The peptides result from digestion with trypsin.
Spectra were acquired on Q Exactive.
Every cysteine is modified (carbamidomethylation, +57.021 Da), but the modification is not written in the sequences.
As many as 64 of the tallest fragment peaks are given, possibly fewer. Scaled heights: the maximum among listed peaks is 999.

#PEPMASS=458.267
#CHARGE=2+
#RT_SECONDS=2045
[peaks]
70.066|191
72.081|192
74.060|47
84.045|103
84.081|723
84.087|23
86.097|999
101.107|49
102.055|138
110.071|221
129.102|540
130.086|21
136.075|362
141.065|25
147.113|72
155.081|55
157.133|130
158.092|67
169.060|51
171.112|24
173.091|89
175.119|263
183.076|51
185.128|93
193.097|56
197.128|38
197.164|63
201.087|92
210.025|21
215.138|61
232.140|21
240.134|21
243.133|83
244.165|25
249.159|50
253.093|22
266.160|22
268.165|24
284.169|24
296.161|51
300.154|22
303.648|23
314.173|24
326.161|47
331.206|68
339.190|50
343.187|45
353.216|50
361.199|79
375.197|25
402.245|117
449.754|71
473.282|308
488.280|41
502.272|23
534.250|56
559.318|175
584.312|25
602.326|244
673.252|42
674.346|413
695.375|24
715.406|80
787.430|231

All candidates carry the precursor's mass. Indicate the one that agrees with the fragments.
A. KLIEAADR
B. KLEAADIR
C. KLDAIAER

It's C: KLDAIAER. For the b and y ions, the match counts are 3 for A, 3 for B and 6 for C.

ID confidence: 0.99
Peak labels: 84.045 is imm. E-H2O | 84.081 is imm. K-NH3 | 86.097 is imm. L/I | 101.107 is a1 | 102.055 is imm. E | 158.092 is y1-NH3 | 175.119 is y1 | 300.154 is internal LDA | 375.197 is y3 | 449.754 is p-NH3++ | 488.280 is y4 | 559.318 is y5 | 674.346 is y6 | 787.430 is y7
Likely co-fragmented peptide: EALEAAGVR, charge 2, m/z 458.25; its peaks: 201.087 is b2 | 314.173 is b3 | 331.206 is y3 | 402.245 is y4 | 473.282 is y5 | 602.326 is y6 | 715.406 is y7